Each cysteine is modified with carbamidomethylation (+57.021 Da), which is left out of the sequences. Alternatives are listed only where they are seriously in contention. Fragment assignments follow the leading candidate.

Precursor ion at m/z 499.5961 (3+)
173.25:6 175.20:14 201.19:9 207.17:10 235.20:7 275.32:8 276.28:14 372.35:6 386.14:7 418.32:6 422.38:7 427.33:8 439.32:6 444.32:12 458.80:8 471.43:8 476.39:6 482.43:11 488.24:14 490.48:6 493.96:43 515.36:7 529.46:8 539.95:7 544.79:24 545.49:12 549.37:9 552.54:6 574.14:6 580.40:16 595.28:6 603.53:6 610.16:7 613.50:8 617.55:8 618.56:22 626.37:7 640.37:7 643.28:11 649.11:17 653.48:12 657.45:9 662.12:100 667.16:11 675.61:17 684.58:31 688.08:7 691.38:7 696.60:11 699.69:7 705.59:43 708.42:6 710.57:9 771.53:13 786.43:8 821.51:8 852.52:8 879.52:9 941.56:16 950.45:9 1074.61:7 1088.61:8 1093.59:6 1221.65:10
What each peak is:
ion	m/z
b2	175.20
y2-H2O	201.19
y4	444.32
y9++	471.43
parent-H2O+++	493.96
y5	515.36
y10++	544.79
b6-H2O	595.28
b6	613.50
y11++	618.56
y6-NH3	626.37
y6	643.28
y12++	662.12
y13++	705.59
b7-H2O	708.42
y7	771.53
y9	941.56
y10	1088.61
Candidates: {"SSSFFGLKKAPQEA": "near certain"}
Modifications: none; Molecular formula: C68H105N17O21; Precursor error: -0.4 ppm; Cleavages seen: 10 of 13; Source protein: Diacylglycerol kinase (DGKA, A0A6J0SQ98); Position in protein: 734-747; Observed mass: 1495.766 Da; Order taken from the database: P11-A14

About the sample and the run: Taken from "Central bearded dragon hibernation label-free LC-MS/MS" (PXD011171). The origin of the sample is Pogona vitticeps. Digested with trypsin. Mass spectrometer used: Orbitrap Fusion Lumos. Low-resolution MS/MS; allow 0.5 m/z on fragment masses.